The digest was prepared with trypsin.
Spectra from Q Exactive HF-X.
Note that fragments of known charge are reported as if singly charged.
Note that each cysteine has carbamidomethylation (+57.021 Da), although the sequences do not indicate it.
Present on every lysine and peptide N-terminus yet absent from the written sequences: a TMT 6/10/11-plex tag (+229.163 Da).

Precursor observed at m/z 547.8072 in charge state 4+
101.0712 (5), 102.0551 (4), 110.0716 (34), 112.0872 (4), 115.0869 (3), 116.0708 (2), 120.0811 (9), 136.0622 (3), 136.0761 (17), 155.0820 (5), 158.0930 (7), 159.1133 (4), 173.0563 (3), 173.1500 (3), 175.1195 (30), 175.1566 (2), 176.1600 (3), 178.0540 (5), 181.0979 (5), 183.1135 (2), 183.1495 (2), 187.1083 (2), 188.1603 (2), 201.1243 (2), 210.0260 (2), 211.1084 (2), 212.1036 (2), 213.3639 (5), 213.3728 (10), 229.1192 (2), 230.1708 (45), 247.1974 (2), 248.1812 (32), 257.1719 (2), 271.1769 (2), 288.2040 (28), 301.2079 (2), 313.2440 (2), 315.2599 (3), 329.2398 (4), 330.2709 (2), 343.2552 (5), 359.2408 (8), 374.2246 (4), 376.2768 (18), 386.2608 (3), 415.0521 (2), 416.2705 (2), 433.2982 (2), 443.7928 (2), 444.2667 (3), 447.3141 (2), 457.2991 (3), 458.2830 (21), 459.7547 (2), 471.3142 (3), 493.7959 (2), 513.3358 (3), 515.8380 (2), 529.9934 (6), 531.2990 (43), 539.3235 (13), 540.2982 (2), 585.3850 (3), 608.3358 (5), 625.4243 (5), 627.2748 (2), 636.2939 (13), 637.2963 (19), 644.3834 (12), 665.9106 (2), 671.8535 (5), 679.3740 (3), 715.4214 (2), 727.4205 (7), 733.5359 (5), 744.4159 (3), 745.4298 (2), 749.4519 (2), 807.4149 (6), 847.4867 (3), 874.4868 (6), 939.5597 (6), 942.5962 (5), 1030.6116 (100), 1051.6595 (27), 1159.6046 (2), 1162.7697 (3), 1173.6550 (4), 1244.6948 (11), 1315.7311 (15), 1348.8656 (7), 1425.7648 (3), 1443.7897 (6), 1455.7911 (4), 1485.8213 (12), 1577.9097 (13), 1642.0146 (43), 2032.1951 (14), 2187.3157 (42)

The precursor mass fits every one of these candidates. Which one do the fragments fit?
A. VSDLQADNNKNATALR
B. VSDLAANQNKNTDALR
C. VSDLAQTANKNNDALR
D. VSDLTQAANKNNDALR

D, namely VSDLTQAANKNNDALR. b and y ions matched: 7 for A, 8 for B, 10 for C and 12 for D.

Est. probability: 0.99
Matched peaks:
immonium Q	101.0712
immonium R-NH3	112.0872
y1-NH3	158.0930
y1	175.1195
whole tag	230.1708
y2-NH3	271.1769
y2	288.2040
b1	329.2398
y3	359.2408
b2	416.2705
b3	531.2990
b4	644.3834
b5-H2O	727.4205
b5	745.4298
y8	1173.6550
y9	1244.6948
y10	1315.7311
y11	1443.7897